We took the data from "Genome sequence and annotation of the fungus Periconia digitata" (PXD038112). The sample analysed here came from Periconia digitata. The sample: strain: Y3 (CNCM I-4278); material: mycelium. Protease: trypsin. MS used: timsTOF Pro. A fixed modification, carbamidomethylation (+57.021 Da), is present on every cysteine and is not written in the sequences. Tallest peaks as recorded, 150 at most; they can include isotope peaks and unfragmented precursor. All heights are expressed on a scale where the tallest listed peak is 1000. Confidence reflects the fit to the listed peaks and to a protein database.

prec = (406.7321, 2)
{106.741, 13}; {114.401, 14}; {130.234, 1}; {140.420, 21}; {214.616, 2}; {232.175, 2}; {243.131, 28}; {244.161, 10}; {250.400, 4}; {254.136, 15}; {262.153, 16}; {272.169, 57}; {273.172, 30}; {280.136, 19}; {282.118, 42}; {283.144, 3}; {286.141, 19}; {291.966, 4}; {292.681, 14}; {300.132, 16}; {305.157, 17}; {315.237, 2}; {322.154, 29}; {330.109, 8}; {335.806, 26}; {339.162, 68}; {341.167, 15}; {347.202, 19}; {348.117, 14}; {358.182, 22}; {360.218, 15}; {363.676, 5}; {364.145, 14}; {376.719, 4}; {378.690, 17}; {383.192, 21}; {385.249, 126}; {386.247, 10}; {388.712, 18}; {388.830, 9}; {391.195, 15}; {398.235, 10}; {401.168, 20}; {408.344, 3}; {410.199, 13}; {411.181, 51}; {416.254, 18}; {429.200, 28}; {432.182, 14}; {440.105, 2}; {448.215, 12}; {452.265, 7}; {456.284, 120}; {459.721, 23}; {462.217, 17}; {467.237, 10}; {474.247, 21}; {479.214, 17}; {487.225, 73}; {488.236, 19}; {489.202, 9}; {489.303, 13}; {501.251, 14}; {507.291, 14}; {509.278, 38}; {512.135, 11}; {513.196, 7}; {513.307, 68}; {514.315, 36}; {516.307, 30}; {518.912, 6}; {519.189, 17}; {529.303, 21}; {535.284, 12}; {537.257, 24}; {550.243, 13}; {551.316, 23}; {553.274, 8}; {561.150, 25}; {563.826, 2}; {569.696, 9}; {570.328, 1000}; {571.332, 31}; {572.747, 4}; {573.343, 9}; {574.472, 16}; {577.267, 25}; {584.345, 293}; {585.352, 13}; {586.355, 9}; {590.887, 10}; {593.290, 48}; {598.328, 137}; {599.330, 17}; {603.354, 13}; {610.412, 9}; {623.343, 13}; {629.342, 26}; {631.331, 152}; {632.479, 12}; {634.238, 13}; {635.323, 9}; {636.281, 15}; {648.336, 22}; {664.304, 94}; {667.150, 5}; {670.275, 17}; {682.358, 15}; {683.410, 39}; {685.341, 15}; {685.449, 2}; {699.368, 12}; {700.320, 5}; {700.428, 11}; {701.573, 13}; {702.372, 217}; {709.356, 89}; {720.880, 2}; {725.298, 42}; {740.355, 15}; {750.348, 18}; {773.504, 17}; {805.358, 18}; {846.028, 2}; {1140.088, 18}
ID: ELGGAIPR, probability 99%
Precursor mass error: -6.8 ppm; Share of listed intensity explained: 37%; Source protein: Mitochondrial carrier protein (PDIGIT_LOCUS8910, A0A9W4XL00); Species: Periconia digitata; Neutral mass: 811.450 Da; Residues the ladder does not order: P7-R8
Marked peaks: 243.131 = b2, 272.169 = y2, 339.162 = b4-H2O, 385.249 = y3, 410.199 = b5-H2O, 456.284 = y4, 513.307 = y5, 514.315 = y5 M+1, 570.328 = y6, 571.332 = y6 M+1, 683.410 = y7